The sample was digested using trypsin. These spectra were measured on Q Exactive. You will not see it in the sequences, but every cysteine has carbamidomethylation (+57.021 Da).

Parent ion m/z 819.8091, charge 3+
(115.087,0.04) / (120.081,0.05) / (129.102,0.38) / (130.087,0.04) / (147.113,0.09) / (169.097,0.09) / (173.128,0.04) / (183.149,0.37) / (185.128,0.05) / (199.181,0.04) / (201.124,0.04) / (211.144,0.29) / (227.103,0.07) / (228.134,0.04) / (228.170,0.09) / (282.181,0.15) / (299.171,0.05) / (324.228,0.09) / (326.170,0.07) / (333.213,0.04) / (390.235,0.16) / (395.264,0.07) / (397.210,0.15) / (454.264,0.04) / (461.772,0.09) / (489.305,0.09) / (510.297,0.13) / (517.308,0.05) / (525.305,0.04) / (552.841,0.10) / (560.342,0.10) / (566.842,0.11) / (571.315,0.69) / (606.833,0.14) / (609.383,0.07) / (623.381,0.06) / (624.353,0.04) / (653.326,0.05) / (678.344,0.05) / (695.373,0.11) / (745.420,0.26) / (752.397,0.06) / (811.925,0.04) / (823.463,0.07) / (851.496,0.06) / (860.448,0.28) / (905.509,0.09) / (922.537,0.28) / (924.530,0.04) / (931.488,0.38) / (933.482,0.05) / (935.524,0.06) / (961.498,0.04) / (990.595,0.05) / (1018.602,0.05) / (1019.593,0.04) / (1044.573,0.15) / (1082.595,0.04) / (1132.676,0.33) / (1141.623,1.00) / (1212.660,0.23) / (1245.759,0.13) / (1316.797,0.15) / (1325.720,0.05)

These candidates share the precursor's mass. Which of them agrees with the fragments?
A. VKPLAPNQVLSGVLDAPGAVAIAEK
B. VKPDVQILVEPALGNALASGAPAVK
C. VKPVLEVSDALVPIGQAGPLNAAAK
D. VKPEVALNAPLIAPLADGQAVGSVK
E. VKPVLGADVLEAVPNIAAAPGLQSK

Best fit: D
Match counts for b and y ions: 2 for A, 2 for B, 2 for C, 25 for D and 2 for E.

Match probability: 0.99
Ions assigned:
  1141.623 y12
  571.315 y12²⁺
  129.102 y1-H2O
  931.488 y10
  1132.676 b11
  211.144 b2-NH3
  922.537 b9
  860.448 y9
  745.420 y8
  1212.660 y13
  390.235 y4
  1044.573 y11
  1316.797 b13
  397.210 int PEVA
  282.181 int APL
  606.833 y13²⁺
  510.297 b10²⁺
  1245.759 b12
  566.842 b11²⁺
  560.342 y6
  489.305 y5
  905.509 b9-NH3
  147.113 y1
  228.170 b2
  324.228 int PLI
  169.097 int AP
  461.772 b9²⁺
  395.264 int APLI
  326.170 int PEV
  227.103 int PE
  851.496 b8
  623.381 b12²⁺
  299.171 int ALN
  185.128 int AL
  228.134 int LN
  454.264 b4
  1019.593 b10
  130.087 y1-NH3
  333.213 y3